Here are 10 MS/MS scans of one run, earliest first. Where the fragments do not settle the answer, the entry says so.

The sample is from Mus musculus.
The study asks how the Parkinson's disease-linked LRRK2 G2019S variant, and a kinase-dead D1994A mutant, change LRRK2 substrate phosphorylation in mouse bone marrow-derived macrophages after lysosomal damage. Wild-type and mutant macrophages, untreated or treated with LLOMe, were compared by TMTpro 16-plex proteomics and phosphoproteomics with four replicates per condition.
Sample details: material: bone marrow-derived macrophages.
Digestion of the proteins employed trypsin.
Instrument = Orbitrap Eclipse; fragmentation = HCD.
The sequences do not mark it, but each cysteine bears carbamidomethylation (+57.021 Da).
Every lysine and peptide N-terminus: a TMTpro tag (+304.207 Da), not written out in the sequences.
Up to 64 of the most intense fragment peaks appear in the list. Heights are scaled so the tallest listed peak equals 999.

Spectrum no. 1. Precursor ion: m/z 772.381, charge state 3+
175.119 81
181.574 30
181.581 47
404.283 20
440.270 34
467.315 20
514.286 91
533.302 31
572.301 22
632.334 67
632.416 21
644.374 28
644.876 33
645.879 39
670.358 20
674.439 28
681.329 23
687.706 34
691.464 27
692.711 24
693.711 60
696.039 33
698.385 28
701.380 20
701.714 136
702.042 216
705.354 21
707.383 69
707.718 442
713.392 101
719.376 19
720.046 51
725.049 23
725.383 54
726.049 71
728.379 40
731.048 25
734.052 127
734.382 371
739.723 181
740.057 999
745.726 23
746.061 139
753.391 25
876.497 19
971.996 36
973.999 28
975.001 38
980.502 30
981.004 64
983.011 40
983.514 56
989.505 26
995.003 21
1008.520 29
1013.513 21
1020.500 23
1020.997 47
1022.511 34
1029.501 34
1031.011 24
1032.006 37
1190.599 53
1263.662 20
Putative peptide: ARAHS(ph)HEDASRPAATPTR
Assignment confidence: low
Competing matches: n/a
Fragment annotation: 175.119 y1+, 514.286 y10++, 713.392 y7+, 739.723 parent-H3PO4+++, 1020.500 b16++, 1020.997 b16++ isotope, 1190.599 b8-H3PO4+

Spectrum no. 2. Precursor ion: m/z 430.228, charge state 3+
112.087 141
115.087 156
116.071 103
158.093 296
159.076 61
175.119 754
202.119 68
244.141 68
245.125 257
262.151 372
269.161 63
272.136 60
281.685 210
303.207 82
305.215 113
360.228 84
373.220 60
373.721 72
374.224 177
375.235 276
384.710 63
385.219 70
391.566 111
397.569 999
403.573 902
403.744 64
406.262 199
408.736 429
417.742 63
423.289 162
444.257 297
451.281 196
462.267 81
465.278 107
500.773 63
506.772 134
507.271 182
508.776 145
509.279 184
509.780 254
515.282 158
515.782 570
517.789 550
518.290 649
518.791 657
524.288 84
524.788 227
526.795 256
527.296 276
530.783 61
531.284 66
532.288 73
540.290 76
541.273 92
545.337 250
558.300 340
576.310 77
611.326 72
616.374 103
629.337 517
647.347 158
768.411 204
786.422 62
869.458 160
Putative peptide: TRANS(ph)ISR
Assignment confidence: very high
Competing matches: n/a
Calculated monoisotopic mass: 1287.6621 Da
Source protein: Centrosomal protein of 170 kDa (Cep170, Q6A065)
Protein positions: 1191-1198
Fragment annotation: 112.087 Imm-R-NH3, 158.093 y1-NH3+, 175.119 y1+, 244.141 y2-H2O+, 245.125 y2-NH3+, 262.151 y2+, 281.685 b2++, 305.215 intact tag, 374.224 b4++, 375.235 y3+, 397.569 parent-H3PO4+++, 406.262 b1+, 408.736 b5-H3PO4++, 444.257 y4-H3PO4+, 465.278 b6-H3PO4++, 545.337 b2-NH3+, 558.300 y5-H3PO4+, 616.374 b3-NH3+, 629.337 y6-H3PO4+

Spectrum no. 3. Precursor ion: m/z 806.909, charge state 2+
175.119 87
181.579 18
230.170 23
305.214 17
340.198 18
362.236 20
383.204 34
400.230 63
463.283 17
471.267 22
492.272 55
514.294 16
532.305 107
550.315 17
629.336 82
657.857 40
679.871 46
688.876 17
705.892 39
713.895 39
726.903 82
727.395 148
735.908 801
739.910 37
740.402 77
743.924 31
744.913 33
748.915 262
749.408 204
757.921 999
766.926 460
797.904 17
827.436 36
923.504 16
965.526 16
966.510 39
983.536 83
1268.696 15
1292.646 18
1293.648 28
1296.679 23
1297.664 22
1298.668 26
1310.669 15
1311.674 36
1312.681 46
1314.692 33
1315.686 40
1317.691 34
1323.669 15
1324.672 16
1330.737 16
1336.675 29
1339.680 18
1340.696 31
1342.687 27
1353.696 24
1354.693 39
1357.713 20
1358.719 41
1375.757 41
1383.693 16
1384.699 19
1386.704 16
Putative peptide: GTS(ph)PTRGTAPGAR
Assignment confidence: very high
Competing matches: n/a
Calculated monoisotopic mass: 1611.8055 Da
Source protein: Protein FAM117B (Fam117b, Q3U3E2)
Protein positions: 118-130
Fragment annotation: 175.119 y1+, 305.214 intact tag, 362.236 b1+, 383.204 y4-NH3+, 400.230 y4+, 463.283 b2+, 471.267 y5+, 492.272 y10++, 532.305 b3-H3PO4+, 629.336 y7+, 757.921 parent-H3PO4++, 797.904 parent-H2O++, 965.526 y10-H2O+, 966.510 y10-NH3+, 983.536 y10+

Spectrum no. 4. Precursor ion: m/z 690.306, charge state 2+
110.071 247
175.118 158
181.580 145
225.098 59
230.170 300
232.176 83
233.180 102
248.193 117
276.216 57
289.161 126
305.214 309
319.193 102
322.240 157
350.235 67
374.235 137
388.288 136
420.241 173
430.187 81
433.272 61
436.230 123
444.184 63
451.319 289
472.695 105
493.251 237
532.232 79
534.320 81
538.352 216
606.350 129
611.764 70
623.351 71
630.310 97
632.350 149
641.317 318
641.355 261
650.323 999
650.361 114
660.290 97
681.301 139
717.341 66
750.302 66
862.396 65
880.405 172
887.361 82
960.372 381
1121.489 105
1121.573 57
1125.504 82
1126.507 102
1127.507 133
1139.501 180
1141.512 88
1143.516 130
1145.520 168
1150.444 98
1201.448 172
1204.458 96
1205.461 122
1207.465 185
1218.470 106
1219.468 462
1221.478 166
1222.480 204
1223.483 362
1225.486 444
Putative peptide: DY(ph)SHGFGGR
Assignment confidence: very high
Competing matches: n/a
Calculated monoisotopic mass: 1378.5992 Da
Source protein: Hematopoietic lineage cell-specific protein (Hcls1, P49710)
Protein positions: 152-160
Fragment annotation: 110.071 Imm-H, 175.118 y1+, 289.161 y3+, 305.214 intact tag, 420.241 b1+, 436.230 y4+, 444.184 b4++, 472.695 b5++, 493.251 y5+, 630.310 y6+, 641.317 parent-H3PO4++, 681.301 parent-H2O++, 717.341 y7+, 750.302 b3+, 887.361 b4+, 960.372 y8+

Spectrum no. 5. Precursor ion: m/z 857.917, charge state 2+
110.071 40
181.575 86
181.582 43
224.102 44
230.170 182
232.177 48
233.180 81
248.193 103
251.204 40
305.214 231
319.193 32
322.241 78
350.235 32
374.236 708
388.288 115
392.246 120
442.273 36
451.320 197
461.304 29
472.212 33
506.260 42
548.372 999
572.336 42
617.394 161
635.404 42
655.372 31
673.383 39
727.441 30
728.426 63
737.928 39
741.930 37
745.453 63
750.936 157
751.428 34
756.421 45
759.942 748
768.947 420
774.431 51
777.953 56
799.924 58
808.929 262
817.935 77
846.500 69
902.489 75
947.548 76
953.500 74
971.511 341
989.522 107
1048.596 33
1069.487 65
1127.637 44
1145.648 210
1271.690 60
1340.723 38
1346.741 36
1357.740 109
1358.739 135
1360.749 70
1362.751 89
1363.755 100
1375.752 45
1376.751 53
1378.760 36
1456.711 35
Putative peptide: S(ph)PTTTQS(ph)PK
Assignment confidence: very high
Competing matches: n/a
Calculated monoisotopic mass: 1713.8237 Da
Source protein: E3 ubiquitin-protein ligase TRIP12 (Trip12, G5E870)
Protein positions: 1063-1071
Fragment annotation: 305.214 intact tag, 451.320 y1+, 472.212 b1+, 548.372 y2+, 572.336 b3-H3PO4+, 617.394 y3-H3PO4+, 673.383 b4-H3PO4+, 745.453 y4-H3PO4+, 774.431 b5-H3PO4+, 808.929 parent-H3PO4++, 846.500 y5-H3PO4+, 902.489 b6-H3PO4+, 947.548 y6-H3PO4+, 1048.596 y7-H3PO4+, 1069.487 b7-H3PO4+, 1145.648 y8-H3PO4+

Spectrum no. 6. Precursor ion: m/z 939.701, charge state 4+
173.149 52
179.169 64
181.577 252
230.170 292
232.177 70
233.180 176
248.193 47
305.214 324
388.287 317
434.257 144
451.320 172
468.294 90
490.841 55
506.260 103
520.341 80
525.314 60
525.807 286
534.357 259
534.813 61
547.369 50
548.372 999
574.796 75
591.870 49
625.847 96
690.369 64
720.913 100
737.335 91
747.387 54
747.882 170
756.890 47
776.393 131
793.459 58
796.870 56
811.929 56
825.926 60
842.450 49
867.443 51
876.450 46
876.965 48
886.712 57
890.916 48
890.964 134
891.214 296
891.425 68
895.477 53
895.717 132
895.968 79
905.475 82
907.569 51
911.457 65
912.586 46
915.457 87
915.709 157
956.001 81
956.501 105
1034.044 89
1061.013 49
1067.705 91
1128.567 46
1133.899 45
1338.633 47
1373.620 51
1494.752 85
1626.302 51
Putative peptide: QKS(ph)DAEEDGVTGS(ph)QDEEDSKPK
Assignment confidence: very high
Competing matches: n/a
Calculated monoisotopic mass: 3754.7970 Da
Source protein: Calnexin (Canx, P35564)
Protein positions: 551-572
Fragment annotation: 305.214 intact tag, 451.320 y1+, 490.841 y3++, 525.314 b4-H3PO4++, 534.357 y4++, 548.372 y2+, 591.870 y5++, 720.913 y7++, 747.387 b8-H3PO4++, 842.450 y9++, 876.965 y10-H3PO4++, 905.475 y11-H3PO4++, 956.001 y12-H3PO4++, 956.501 y12-H3PO4++ isotope, 1034.044 y14-H3PO4++, 1067.705 y4+

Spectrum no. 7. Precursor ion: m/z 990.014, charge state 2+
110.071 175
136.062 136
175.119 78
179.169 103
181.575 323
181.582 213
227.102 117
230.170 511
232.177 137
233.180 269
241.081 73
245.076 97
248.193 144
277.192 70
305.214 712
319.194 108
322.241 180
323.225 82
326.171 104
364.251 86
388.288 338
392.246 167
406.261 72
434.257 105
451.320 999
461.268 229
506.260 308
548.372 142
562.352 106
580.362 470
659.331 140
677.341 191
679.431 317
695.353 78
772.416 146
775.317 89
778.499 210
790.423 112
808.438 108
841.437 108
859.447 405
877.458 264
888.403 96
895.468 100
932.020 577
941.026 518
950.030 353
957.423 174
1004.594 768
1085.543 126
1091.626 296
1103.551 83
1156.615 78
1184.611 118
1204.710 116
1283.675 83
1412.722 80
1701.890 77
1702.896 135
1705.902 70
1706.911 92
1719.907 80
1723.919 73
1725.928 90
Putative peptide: SS(ph)SELSPEVVEK
Assignment confidence: moderate
Competing matches: SSS(ph)ELSPEVVEK, very low
Positional isomers that this scan does not fully resolve.
Source protein: Serine/arginine repetitive matrix protein 2 (Srrm2, Q8BTI8)
Protein positions: 1338-1349
Fragment annotation, taking the likeliest candidate: 227.102 internal-PE, 305.214 intact tag, 326.171 internal-PEV, 364.251 a1+, 392.246 b1+, 451.320 y1+, 461.268 b2-H3PO4+, 562.352 y2-H2O+, 580.362 y2+, 677.341 b4-H3PO4+, 679.431 y3+, 775.317 b4+, 778.499 y4+, 790.423 b5-H3PO4+, 877.458 b6-H3PO4+, 888.403 b5+, 941.026 parent-H3PO4++, 957.423 b6-H2O+, 1004.594 y6+, 1091.626 y7+, 1103.551 b8-H3PO4+, 1204.710 y8+

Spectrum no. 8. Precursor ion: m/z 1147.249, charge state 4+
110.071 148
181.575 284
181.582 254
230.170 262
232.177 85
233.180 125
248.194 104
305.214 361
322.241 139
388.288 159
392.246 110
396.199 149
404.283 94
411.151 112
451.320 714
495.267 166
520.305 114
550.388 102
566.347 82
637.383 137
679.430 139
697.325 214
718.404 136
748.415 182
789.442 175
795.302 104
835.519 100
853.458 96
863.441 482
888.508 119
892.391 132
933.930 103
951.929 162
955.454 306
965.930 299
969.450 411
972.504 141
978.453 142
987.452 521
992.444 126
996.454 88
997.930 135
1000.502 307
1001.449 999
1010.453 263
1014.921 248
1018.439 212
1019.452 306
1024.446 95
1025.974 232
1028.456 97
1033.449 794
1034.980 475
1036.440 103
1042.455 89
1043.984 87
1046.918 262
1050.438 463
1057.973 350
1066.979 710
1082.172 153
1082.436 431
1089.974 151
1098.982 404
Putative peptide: SQLDDHPES(ph)DEENFVDVGDDS(ph)DDEKFTDADK
Assignment confidence: moderate
Competing matches: SQLDDHPES(ph)DEENFVDVGDDSDDEKFT(ph)DADK, very low
Positional isomers that this scan does not fully resolve.
Source protein: CCAAT/enhancer-binding protein zeta (Cebpz, P53569)
Protein positions: 621-651
Fragment annotation, taking the likeliest candidate: 110.071 Imm-H, 305.214 intact tag, 392.246 b1+, 451.320 y1+, 520.305 b2+, 566.347 y2+, 637.383 y3+, 748.415 b4+, 853.458 y5+, 863.441 b5+, 972.504 a6+, 1000.502 b6+

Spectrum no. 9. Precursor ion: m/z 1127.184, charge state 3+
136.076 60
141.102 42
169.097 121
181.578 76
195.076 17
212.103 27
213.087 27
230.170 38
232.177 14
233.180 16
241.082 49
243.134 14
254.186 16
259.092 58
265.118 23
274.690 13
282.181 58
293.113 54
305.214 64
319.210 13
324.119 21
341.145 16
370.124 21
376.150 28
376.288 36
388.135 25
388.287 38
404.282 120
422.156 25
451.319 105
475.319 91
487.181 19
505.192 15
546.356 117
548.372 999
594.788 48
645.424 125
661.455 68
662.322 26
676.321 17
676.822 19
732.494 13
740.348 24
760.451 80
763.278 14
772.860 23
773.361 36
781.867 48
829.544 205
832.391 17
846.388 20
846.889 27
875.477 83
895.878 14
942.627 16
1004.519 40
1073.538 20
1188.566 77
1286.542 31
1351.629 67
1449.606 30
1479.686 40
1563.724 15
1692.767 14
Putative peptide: VAAVDDES(ph)DYQTEY(ph)EEELPAIPK
Assignment confidence: moderate
Competing matches: VAAVDDES(ph)DYQT(ph)EYEEELPAIPK, very low
Positional isomers that this scan does not fully resolve.
Source protein: Patatin-like phospholipase domain-containing protein 7 (Pnpla7, A2AJ88)
Protein positions: 1273-1295
Fragment annotation, taking the likeliest candidate: 136.076 Imm-Y, 141.102 internal-PA-CO, 169.097 internal-PA, 241.082 internal-EE-H2O, 243.134 internal-EL, 259.092 internal-EE, 274.690 y2++, 282.181 internal-LPA, 305.214 intact tag, 370.124 internal-EEE-H2O, 376.288 a1+, 388.135 internal-EEE, 404.282 b1+, 451.319 y1+, 475.319 b2+, 546.356 b3+, 548.372 y2+, 645.424 b4+, 661.455 y3+, 732.494 y4+, 760.451 b5+, 829.544 y5+, 875.477 b6+, 942.627 y6+, 1004.519 b7+, 1073.538 b8-H3PO4+, 1188.566 b9-H3PO4+, 1286.542 b9+, 1351.629 b10-H3PO4+, 1449.606 b10+, 1479.686 b11-H3PO4+

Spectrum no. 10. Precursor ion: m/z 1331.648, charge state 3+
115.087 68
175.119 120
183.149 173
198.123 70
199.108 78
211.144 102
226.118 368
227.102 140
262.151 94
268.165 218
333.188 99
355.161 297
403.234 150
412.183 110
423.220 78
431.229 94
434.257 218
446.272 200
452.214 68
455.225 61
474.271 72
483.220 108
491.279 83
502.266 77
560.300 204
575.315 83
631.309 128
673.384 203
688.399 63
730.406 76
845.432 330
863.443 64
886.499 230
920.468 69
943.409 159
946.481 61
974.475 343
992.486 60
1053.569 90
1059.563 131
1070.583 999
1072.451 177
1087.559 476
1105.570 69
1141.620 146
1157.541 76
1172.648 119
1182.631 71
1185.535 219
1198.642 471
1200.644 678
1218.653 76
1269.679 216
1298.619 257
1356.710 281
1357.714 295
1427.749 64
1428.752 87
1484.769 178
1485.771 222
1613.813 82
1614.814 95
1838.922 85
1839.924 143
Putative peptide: EGS(ph)LGDELLPLGYAEPEPQEGASAGAPSPTLELASR
Assignment confidence: very high
Competing matches: n/a
Calculated monoisotopic mass: 3991.9264 Da
Source protein: BTB/POZ domain-containing protein KCTD12 (Kctd12, Q6WVG3)
Protein positions: 151-186
Fragment annotation: 175.119 y1+, 183.149 internal-LP-CO, 198.123 internal-PQ-CO, 199.108 internal-PT, 211.144 internal-LP, 226.118 internal-PQ, 227.102 internal-EP, 262.151 y2+, 268.165 internal-PLG, 333.188 y3+, 355.161 internal-EPQ, 412.183 internal-PQEG, 431.229 internal-PLGY, 434.257 b1+, 446.272 y4+, 452.214 internal-PEPQ, 483.220 internal-PQEGA, 491.279 b2+, 502.266 internal-PLGYA, 560.300 b3-H3PO4+, 575.315 y5+, 631.309 internal-PLGYAE, 673.384 b4-H3PO4+, 688.399 y6+, 730.406 b5-H3PO4+, 845.432 b6-H3PO4+, 886.499 y8+, 943.409 b6+, 974.475 b7-H3PO4+, 1070.583 y10+, 1072.451 b7+, 1087.559 b8-H3PO4+, 1141.620 y11+, 1157.541 a8+, 1185.535 b8+, 1198.642 y12+, 1200.644 b9-H3PO4+, 1269.679 y13+, 1298.619 b9+, 1356.710 y14+, 1357.714 y14+ isotope, 1427.749 y15+, 1428.752 y15+ isotope, 1484.769 y16+, 1485.771 y16+ isotope, 1613.813 y17+, 1614.814 y17+ isotope, 1838.922 y19+, 1839.924 y19+ isotope